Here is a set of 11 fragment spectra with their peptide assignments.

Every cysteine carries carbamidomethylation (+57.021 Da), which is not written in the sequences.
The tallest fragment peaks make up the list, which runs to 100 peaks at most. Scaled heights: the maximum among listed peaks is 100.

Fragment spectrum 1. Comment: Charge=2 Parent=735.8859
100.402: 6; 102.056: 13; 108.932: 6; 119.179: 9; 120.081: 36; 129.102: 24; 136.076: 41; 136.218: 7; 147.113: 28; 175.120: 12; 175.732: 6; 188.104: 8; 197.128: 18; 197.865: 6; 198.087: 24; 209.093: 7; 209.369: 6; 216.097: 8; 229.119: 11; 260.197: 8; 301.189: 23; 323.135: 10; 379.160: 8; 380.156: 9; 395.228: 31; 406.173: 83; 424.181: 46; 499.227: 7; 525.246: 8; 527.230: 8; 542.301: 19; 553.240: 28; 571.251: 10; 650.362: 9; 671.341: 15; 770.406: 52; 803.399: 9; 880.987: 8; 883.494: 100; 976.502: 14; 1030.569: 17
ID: QPNTFLVEFFTK
Confidence: high, 99%
From protein: Protein kinase A regulatory subunit (Tb11.02.2210, Q385V6)
Marked peaks: 102.06: imm E, 120.08: imm F, 129.10: y1-H2O, 147.11: y1, 188.10: int NT-CO, 198.09: int NT-H2O, 209.09: b2-NH3, 216.10: int NT, 229.12: int VE, 323.14: b3-NH3, 395.23: y3, 424.18: b4-NH3, 542.30: y4, 571.25: b5-NH3, 671.34: y5, 770.41: y6, 883.49: y7, 1030.57: y8

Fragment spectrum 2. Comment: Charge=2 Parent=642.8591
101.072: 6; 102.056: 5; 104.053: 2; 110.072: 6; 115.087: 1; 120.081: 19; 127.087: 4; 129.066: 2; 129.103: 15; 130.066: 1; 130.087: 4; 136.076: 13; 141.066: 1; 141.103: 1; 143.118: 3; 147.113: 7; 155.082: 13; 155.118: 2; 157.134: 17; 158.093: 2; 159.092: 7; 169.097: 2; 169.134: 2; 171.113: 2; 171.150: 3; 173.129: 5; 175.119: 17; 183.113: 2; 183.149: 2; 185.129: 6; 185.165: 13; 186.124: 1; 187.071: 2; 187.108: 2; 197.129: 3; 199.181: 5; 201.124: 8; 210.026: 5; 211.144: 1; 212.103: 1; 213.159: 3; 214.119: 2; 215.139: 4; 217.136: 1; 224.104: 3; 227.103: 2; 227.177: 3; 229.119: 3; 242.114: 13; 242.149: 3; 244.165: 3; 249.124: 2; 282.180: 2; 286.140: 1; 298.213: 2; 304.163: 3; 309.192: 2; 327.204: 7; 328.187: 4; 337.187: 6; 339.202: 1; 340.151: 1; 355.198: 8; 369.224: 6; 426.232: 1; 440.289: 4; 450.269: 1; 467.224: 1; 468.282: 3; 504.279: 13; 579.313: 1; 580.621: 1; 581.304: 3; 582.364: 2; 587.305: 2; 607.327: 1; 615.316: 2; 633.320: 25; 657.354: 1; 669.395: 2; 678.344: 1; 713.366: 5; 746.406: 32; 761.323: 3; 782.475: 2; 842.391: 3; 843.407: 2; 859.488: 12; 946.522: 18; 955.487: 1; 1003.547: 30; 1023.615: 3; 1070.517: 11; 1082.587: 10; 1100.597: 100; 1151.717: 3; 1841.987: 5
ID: ALPGSLLESLER
Confidence: high, 99%
From protein: Clathrin coat assembly protein, putative (Tb11.02.2410, Q385T8)
Marked peaks: 102.06: imm E, 127.09: int PG-CO, 155.08: int PG, 157.13: a2, 158.09: y1-NH3, 173.13: int SL-CO, 175.12: y1, 183.11: int SL-H2O, 183.15: int LP-CO, 185.13: b2, 199.18: int LL-CO, 201.12: int SL, 211.14: int LP, 224.10: int PGS-H2O, 227.18: int LL, 242.11: int PGS, 282.18: b3, 304.16: y2, 339.20: b4, 355.20: int LPGS, 426.23: b5, 468.28: int PGSLL, 504.28: y4, 615.32: y5-H2O, 633.32: y5, 746.41: y6, 859.49: y7, 946.52: y8, 1003.55: y9, 1082.59: y10-H2O, 1100.60: y10

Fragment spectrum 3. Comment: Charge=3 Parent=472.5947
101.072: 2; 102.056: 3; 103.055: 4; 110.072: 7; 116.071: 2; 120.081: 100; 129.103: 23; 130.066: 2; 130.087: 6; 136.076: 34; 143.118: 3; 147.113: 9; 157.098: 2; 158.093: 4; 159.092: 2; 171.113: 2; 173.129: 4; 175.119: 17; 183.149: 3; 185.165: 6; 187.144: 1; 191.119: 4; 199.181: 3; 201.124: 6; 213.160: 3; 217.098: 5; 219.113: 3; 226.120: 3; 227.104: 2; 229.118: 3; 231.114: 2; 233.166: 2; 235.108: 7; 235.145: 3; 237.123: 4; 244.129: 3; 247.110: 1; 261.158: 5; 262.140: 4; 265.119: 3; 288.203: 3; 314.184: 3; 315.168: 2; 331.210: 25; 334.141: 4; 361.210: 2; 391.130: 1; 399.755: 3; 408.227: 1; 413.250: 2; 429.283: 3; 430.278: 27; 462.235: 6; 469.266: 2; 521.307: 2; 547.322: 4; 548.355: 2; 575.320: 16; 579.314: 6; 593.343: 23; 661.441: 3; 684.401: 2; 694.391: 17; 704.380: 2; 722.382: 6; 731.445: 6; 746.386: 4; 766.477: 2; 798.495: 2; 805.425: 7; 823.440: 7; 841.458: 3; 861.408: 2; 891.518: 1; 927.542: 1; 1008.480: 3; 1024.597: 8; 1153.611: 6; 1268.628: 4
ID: KGEFLFTYVGVR
Confidence: high, 99%
From protein: AAA+ ATPase domain-containing protein (Tb06.5F5.590, Q583P1)
Marked peaks: 102.06: imm E, 120.08: imm F, 129.10: int VG-CO, 136.08: imm Y, 157.10: int VG, 158.09: y1-NH3, 175.12: y1, 237.12: int TY-CO, 247.11: int TY-H2O, 265.12: int TY, 314.18: y3-NH3, 315.17: b3, 331.21: y3, 334.14: int GEF, 408.23: int FLF, 413.25: y4-NH3, 430.28: y4, 462.24: b4, 469.27: y8-NH3²⁺, 547.32: a5, 575.32: b5, 593.34: y5, 694.39: y6, 704.38: b6-H2O, 805.43: b7-H2O, 823.44: b7, 841.46: y7

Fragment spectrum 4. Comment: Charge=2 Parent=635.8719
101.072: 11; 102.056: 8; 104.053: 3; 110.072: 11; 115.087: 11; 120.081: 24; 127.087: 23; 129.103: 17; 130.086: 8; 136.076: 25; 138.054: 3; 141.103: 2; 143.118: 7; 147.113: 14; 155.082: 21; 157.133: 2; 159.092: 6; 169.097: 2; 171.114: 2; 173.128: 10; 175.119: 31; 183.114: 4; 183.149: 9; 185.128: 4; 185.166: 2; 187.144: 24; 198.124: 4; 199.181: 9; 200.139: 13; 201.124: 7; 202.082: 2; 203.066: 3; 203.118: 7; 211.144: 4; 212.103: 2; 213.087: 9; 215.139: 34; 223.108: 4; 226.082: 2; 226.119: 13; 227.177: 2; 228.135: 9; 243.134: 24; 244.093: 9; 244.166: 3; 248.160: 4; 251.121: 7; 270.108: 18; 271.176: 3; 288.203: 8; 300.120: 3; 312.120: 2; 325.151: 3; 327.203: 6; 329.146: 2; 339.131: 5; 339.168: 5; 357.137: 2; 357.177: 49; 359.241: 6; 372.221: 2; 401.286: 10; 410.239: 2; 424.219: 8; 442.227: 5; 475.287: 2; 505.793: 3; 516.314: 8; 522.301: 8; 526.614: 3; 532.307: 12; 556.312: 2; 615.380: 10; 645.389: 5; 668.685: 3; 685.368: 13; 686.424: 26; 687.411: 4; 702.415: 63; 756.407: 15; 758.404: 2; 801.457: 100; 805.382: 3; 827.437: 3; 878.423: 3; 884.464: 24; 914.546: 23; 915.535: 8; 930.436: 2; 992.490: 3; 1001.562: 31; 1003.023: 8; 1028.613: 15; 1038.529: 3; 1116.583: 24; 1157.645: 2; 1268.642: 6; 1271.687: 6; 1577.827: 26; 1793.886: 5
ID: IENLVGLGNLTK
Confidence: high, 99%
From protein: Dynein regulatory complex subunit 3 (Tb06.30P15.410, Q586H5)
Marked peaks: 102.06: imm E, 129.10: y1-H2O, 130.09: y1-NH3, 147.11: y1, 215.14: a2, 228.14: int GLG, 243.13: b2, 248.16: y2, 327.20: int NLV, 339.17: b3-H2O, 357.18: b3, 475.29: y4, 532.31: y5, 645.39: y6, 702.42: y7, 1028.61: y10, 1157.65: y11

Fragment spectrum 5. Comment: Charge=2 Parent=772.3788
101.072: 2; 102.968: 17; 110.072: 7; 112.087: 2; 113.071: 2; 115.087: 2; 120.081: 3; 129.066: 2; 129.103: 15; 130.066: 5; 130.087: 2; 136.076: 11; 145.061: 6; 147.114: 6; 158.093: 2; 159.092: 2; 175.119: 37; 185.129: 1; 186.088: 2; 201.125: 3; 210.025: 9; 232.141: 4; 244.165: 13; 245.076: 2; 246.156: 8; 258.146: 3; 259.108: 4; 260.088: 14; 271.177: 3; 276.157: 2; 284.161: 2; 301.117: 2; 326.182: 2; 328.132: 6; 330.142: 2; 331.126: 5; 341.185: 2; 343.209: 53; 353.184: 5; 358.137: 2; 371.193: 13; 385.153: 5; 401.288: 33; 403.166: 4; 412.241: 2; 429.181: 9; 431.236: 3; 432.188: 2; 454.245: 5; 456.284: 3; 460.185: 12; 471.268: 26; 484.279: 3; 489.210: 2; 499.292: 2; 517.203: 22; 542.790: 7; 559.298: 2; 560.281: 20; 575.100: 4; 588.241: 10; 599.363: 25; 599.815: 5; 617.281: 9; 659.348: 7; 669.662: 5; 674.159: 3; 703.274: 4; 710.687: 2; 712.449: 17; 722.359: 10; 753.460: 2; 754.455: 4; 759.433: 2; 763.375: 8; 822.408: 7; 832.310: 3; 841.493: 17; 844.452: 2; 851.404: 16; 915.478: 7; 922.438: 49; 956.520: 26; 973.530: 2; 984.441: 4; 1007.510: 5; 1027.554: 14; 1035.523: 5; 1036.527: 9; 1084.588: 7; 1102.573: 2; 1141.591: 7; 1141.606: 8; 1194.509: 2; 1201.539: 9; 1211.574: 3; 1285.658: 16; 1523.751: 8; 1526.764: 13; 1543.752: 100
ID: [Gln->pyro-Glu]-QFSGGGADEIKQPAR
Confidence: high, 99%
From protein: ER membrane protein complex subunit 7 beta-sandwich domain-containing protein (Tb07.27M11.530, Q57WS1)
Marked peaks: 101.07: imm Q, 112.09: imm R-NH3, 120.08: imm F, 129.07: int GA, 145.06: int SG, 158.09: y1-NH3, 175.12: y1, 186.09: int GGA, 245.08: int DE, 246.16: y2, 259.11: b2, 301.12: int GGAD, 326.18: y3-NH3, 328.13: b3-H2O, 343.21: y3, 385.15: b4-H2O, 403.17: b4, 412.24: y7-H2O²⁺, 432.19: a5, 454.25: y4-NH3, 460.19: b5, 471.27: y4, 489.21: a6, 499.29: int EIKQ, 517.20: b6, 542.79: y10²⁺, 588.24: b7, 599.36: y5, 599.82: y12²⁺, 703.27: b8, 712.45: y6, 763.38: precursor-H2O²⁺, 832.31: b9, 841.49: y7, 956.52: y8, 1027.55: y9, 1084.59: y10, 1141.59: y11, 1201.54: b12, 1285.66: y13, 1543.75: precursor

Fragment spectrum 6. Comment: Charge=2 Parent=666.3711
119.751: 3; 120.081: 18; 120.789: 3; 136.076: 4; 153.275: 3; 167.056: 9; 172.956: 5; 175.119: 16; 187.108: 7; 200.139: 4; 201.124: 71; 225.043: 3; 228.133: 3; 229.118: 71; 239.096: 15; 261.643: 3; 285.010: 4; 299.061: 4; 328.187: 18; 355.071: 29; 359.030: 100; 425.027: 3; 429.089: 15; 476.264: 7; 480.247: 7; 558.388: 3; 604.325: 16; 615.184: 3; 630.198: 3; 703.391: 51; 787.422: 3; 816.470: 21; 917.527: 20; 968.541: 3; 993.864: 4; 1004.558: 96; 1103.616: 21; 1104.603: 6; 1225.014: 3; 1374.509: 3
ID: DIVSTLVQAVMR
Confidence: high, 99%
From protein: RNA-editing substrate-binding complex 6 protein domain-containing protein (Tb06.4M18.600, Q584T3)
Marked peaks: 175.12: y1, 187.11: int VS, 200.14: int VQ-CO, 201.12: a2, 228.13: int VQ, 229.12: b2, 328.19: b3, 476.26: y4, 604.33: y5, 703.39: y6, 816.47: y7, 917.53: y8, 1004.56: y9, 1103.62: y10

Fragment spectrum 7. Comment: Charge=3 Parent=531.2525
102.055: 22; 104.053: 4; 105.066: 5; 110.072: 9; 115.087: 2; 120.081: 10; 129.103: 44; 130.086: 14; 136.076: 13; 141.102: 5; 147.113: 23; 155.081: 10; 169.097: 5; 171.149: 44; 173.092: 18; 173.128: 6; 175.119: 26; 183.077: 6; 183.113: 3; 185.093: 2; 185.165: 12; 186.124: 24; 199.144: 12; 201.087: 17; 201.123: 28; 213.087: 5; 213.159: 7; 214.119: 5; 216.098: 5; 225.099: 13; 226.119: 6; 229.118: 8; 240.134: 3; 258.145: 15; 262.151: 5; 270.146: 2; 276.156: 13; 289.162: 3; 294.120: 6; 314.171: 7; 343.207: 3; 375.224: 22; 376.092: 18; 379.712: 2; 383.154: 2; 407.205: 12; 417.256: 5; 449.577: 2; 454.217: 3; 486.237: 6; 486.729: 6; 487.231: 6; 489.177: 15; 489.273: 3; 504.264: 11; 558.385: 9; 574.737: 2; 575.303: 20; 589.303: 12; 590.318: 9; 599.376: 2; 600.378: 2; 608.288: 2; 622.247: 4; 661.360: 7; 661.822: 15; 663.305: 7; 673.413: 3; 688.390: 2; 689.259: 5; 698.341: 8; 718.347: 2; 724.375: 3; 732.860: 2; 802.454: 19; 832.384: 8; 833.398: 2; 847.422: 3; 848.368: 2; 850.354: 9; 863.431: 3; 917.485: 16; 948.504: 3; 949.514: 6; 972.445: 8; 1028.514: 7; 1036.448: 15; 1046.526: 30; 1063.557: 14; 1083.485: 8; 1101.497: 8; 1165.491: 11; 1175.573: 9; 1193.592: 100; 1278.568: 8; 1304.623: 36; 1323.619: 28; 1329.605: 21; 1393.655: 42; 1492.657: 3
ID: VVDLEGM[Oxidation]NEGDKNR
Confidence: fairly high, 90%
Marked peaks: 102.06: imm E, 104.05: imm M, 171.15: a2, 175.12: y1, 199.14: b2, 289.16: y2, 314.17: b3, 417.26: y3, 574.74: y10-NH3²⁺, 589.30: y5, 718.35: y6, 832.38: y7, 972.45: y9-CH4SO, 1036.45: y9, 1101.50: y10-CH4SO, 1165.49: y10, 1278.57: y11, 1329.61: y12-CH4SO, 1492.66: y13

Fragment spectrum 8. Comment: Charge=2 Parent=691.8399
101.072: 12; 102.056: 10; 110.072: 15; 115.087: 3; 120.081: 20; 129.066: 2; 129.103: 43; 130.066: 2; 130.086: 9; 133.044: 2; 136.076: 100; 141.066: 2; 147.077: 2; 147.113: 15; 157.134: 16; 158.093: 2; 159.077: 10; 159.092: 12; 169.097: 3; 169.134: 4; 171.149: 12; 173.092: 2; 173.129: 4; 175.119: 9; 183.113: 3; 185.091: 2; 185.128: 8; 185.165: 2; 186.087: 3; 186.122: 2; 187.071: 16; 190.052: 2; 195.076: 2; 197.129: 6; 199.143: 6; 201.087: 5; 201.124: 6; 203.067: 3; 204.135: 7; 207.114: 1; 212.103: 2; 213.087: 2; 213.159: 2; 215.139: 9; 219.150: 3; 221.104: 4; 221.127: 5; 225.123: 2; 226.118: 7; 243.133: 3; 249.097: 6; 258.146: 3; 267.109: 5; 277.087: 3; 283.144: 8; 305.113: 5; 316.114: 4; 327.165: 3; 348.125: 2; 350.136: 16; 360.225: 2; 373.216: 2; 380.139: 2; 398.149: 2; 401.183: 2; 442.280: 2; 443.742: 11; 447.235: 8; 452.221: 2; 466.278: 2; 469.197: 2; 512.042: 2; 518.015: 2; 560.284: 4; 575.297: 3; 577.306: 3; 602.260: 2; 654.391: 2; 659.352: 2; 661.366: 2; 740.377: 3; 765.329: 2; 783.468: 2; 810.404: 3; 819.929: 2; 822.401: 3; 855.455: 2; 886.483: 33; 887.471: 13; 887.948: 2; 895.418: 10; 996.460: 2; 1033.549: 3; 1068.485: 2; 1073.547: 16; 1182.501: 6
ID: DAYFPQTIHYK
Confidence: high, 99%
From protein: DUF2817 domain-containing protein (Tb06.26G9.1010, Q586Z8)
Marked peaks: 101.07: imm Q, 110.07: imm H, 120.08: imm F, 129.10: y1-H2O, 130.09: y1-NH3, 136.08: imm Y, 147.11: y1, 159.08: a2, 187.07: b2, 197.13: int TI-H2O, 215.14: int TI, 226.12: int PQ, 327.17: int PQT, 350.14: b3, 443.74: y7²⁺, 447.24: y3, 577.31: int PQTIH, 661.37: y5, 740.38: int PQTIHY, 886.48: y7, 1033.55: y8

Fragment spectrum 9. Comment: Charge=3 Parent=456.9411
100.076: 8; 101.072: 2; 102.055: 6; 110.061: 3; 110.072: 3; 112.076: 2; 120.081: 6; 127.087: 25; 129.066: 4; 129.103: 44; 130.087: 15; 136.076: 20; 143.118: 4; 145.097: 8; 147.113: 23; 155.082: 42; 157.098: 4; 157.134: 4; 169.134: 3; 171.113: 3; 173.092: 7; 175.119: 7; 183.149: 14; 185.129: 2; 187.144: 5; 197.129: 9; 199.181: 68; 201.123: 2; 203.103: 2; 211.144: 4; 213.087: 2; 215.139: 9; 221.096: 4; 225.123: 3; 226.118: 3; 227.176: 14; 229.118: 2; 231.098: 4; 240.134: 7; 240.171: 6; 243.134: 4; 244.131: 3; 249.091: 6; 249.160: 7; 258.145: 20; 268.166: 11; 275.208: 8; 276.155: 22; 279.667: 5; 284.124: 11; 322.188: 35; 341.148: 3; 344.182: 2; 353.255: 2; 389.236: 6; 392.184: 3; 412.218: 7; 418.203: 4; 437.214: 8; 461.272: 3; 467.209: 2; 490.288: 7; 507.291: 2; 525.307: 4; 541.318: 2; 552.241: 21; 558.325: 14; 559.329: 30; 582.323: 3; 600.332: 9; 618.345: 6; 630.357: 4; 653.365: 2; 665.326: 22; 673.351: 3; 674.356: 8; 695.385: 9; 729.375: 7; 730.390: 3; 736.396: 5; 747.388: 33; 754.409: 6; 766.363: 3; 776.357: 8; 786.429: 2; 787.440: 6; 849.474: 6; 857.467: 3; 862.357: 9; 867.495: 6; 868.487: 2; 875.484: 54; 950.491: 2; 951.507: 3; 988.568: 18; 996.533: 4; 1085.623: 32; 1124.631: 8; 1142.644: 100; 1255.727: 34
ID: ILGPIKEQTIEK
Confidence: high, 99%
From protein: Paraflagellar rod component (Tb10.26.0680, Q389K9)
Marked peaks: 101.07: imm Q, 102.06: imm E, 127.09: int GP-CO, 129.10: y1-H2O, 130.09: y1-NH3, 143.12: int LG-CO, 147.11: y1, 155.08: int GP, 171.11: int LG, 183.15: int PI-CO, 187.14: int TI-CO, 197.13: int TI-H2O, 199.18: a2, 211.14: int PI, 215.14: int TI, 225.12: int IE-H2O, 227.18: b2, 243.13: int IE, 258.15: y2-H2O, 268.17: int LGP, 276.16: y2, 344.18: int TIE, 389.24: y3, 490.29: y4, 600.33: y5-H2O, 618.35: y5, 729.38: y6-H2O, 747.39: y6, 857.47: y7-H2O, 875.48: y7, 988.57: y8, 1085.62: y9, 1124.63: y10-H2O, 1142.64: y10, 1255.73: y11

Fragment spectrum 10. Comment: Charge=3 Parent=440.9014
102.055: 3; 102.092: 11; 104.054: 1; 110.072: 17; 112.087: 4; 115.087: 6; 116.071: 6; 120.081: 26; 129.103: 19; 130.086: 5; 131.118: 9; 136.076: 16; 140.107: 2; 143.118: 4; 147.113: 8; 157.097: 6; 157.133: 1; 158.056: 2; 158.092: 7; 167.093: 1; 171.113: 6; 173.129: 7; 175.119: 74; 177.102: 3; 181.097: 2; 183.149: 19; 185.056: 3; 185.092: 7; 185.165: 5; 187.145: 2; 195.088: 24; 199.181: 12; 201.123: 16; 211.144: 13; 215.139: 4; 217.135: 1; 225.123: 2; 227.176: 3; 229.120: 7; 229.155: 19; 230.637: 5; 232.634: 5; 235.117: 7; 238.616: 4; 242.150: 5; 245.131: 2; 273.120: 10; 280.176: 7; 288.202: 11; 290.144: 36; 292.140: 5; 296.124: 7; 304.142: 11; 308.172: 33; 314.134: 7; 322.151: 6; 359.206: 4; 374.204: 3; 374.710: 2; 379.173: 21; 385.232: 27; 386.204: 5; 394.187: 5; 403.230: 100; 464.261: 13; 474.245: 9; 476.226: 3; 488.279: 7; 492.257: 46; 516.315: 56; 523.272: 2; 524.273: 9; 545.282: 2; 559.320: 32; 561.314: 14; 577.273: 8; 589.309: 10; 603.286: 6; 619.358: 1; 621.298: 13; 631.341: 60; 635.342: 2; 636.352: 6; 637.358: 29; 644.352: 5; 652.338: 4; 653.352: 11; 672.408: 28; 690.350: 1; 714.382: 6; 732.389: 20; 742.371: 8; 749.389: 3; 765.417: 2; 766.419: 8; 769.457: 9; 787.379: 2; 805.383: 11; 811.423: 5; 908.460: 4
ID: SPHGIPTDLLDR
Confidence: high, 99%
From protein: RuvB-like helicase (Tb04.2L9.390, Q581V4)
Marked peaks: 110.07: imm H, 112.09: imm R-NH3, 143.12: int GI-CO, 157.10: a2, 158.09: y1-NH3, 167.09: int HG-CO, 171.11: int GI, 175.12: y1, 183.15: int IP-CO, 185.09: b2, 195.09: int HG, 199.18: int LL-CO, 201.12: int DL-CO, 211.14: int IP, 227.18: int LL, 229.12: int DL, 235.12: int PH, 273.12: y2-NH3, 290.14: y2, 292.14: int PHG, 296.12: int PTD-H2O, 304.14: b3-H2O, 308.17: int HGI, 314.13: int PTD, 322.15: b3, 379.17: b4, 386.20: y3-NH3, 394.19: b8-H2O²⁺, 403.23: y3, 464.26: a5, 474.25: b5-H2O, 492.26: b5, 516.32: y4, 561.31: a6, 589.31: b6, 631.34: y5, 690.35: b7, 714.38: y6-H2O, 732.39: y6, 787.38: b8-H2O, 805.38: b8

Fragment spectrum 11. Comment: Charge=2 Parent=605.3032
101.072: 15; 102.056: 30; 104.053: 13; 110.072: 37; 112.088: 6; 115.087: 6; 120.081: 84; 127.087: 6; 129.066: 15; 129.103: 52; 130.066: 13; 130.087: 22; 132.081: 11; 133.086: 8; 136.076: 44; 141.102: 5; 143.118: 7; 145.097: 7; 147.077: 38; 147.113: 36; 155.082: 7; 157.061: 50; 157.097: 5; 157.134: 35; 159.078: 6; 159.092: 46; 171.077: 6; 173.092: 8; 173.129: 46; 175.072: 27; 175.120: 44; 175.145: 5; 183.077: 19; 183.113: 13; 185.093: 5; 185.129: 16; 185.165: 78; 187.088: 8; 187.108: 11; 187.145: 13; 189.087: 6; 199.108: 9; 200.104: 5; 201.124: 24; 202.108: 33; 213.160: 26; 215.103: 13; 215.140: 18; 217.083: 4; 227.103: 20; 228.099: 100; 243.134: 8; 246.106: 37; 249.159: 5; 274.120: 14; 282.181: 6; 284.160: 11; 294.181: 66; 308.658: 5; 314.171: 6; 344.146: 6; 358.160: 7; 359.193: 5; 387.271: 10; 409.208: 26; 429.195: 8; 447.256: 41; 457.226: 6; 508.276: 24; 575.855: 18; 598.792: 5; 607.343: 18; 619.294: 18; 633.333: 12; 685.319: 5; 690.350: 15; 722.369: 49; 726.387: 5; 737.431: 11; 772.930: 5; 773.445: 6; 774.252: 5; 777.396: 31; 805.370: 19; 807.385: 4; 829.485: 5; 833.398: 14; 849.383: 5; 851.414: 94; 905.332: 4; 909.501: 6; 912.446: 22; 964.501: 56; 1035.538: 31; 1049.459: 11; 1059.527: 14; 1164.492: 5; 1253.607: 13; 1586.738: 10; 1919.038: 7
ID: SSALEDVVDFK
Confidence: high, 99%
From protein: Hydrolase, alpha/beta fold family, putative (Tb05.3C6.470, Q582C7)
Marked peaks: 102.06: imm E, 120.08: imm F, 129.10: y1-H2O, 130.09: y1-NH3, 147.08: a2, 147.11: y1, 157.06: b2-H2O, 175.07: b2, 228.10: b3-H2O, 246.11: b3, 294.18: y2, 314.17: int ALE, 344.15: int EDV, 358.16: int LED, 359.19: b4, 409.21: y3, 429.20: int ALED, 457.23: int LEDV, 508.28: y4, 607.34: y5, 722.37: y6, 833.40: y7-H2O, 851.41: y7, 964.50: y8, 1035.54: y9

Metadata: The sample was sourced from Trypanosoma brucei. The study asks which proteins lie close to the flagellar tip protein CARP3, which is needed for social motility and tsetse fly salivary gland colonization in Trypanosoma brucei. The protease here was trypsin. MS used: Q Exactive. Note that fragments of known charge are reported as if singly charged.